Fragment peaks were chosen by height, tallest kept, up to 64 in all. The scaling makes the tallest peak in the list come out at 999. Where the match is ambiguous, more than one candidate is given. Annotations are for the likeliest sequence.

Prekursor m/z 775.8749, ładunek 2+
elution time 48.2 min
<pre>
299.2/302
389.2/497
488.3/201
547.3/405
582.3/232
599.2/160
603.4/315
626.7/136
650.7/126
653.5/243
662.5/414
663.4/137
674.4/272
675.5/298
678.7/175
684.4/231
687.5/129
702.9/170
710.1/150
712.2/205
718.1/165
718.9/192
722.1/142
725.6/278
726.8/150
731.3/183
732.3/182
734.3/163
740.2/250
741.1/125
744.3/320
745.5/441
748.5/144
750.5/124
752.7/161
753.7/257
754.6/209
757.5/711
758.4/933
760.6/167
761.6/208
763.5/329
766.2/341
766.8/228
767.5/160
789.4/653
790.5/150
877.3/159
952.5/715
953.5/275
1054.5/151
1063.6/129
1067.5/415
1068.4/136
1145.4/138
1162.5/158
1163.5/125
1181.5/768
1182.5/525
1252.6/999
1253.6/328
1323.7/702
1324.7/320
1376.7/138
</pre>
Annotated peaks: 299.2: b3 | 389.2: y3 | 488.3: y4 | 582.3: b6-NH3 | 599.2: b6 | 603.4: y5 | 662.5: y12²⁺ | 674.4: y6 | 718.9: y13²⁺ | 734.3: a7 | 744.3: b7-H2O | 766.8: precursor-H2O²⁺ | 789.4: y7 | 790.5: y7 iso1 | 877.3: b8 | 952.5: y8 | 953.5: y8 iso1 | 1067.5: y9 | 1068.4: y9 iso1 | 1145.4: b11-NH3 | 1162.5: b11 | 1181.5: y10 | 1182.5: y10 iso1 | 1252.6: y11 | 1253.6: y11 iso1 | 1323.7: y12 | 1324.7: y12 iso1 | 1376.7: b13
Suggested sequence: NLAANDYDADVTLR
ID confidence: secure, 99%
PTMs: none
Molecular formula: C65H103N19O25
Precursor error: -1.3 ppm
Bond coverage: 12 of 13
Protein match: Probable cobalt-precorrin-6B C(15)-methyltransferase (decarboxylating) (cbiT, A0A6C0UQV2)
Location: 72-85
Taxon: Haloferax volcanii
Measured neutral mass: 1549.735 Da

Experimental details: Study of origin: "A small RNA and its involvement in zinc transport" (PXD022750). The sample material stems from Haloferax volcanii. Digested with trypsin. Instrument and fragmentation method: LTQ Orbitrap Velos, CID. Fragment m/z values are accurate only to about 0.5.